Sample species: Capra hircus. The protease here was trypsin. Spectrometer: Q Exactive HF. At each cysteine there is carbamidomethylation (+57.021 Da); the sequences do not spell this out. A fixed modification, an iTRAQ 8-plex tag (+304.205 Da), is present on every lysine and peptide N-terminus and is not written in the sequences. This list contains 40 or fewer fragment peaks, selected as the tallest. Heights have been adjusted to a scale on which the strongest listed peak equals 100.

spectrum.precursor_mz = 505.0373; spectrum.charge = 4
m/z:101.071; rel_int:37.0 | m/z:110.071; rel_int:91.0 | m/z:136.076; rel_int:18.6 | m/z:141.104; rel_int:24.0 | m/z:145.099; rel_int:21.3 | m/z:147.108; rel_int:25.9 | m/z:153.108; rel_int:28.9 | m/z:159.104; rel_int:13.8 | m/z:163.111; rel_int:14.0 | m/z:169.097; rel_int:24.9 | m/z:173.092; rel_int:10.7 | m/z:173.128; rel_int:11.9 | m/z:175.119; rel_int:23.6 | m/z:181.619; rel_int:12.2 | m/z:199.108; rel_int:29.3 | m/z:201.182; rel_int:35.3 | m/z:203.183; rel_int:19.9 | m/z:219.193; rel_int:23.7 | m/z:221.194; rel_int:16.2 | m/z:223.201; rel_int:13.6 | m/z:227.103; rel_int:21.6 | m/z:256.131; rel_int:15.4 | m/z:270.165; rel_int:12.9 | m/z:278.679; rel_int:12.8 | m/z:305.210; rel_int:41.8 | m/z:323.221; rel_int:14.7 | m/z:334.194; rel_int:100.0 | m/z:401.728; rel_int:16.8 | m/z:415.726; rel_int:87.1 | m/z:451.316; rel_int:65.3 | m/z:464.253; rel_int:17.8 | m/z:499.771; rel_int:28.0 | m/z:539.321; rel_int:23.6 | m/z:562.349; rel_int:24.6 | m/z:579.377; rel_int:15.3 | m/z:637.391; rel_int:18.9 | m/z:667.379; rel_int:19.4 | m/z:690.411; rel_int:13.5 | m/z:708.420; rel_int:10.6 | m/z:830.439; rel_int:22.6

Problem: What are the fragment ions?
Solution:
101.071	immonium Q
110.071	immonium H
136.076	immonium Y
169.097	PA internal
199.108	TP internal
227.103	PE internal
270.165	b2++
305.210	intact tag
334.194	b3++
415.726	b4++
451.316	y1+
464.253	b5++
499.771	b6++
539.321	b2+
562.349	y2-NH3+
579.377	y2+
667.379	b3+
690.411	y3-H2O+
708.420	y3+
830.439	b4+

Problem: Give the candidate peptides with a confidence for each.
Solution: {"PHQYPALTPEQK": 0.99}